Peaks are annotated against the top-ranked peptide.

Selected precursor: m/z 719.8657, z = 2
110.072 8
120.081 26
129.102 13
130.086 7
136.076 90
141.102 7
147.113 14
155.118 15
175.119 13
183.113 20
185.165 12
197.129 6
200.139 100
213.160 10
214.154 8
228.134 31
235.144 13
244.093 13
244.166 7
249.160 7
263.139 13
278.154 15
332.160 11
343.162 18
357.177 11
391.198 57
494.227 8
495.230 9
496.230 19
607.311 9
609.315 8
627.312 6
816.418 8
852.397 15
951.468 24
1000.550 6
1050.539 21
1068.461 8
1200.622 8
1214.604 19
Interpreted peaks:
- y1, 147.11
- y2, 278.15
- y4, 494.23
- y5, 607.31
- b2, 228.13
- b3, 391.20
- y1-H2O, 129.10
- y1-NH3, 130.09
- a2, 200.14
- int YV-CO, 235.14
- int NE, 244.09
- int YV, 263.14
- int VNE, 343.16
- int NEI, 357.18
- imm(Y), 136.08
Peptide: NLYVVNEISEMK, 99%
Modified residues: none
Elemental formula: C63H103N15O21S
Calculated monoisotopic mass: 1437.7174 Da
Error: -0.4 ppm
Matched intensity: 58%
Bond coverage: 6 of 11
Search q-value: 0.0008
Measured neutral mass: 1437.717 Da

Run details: Species in the dataset: Spodoptera frugiperda and Trichoplusia ni. Conditions of this sample: strain: Sf21; material: cells; extract: tryptic peptides, high pH reversed-phase prefractionated; method: MaxQuant Andromeda peak list, HCD FTMS. Enzyme used for proteolysis: trypsin. Where isotope peaks gave a fragment's charge, it was converted to its singly charged m/z.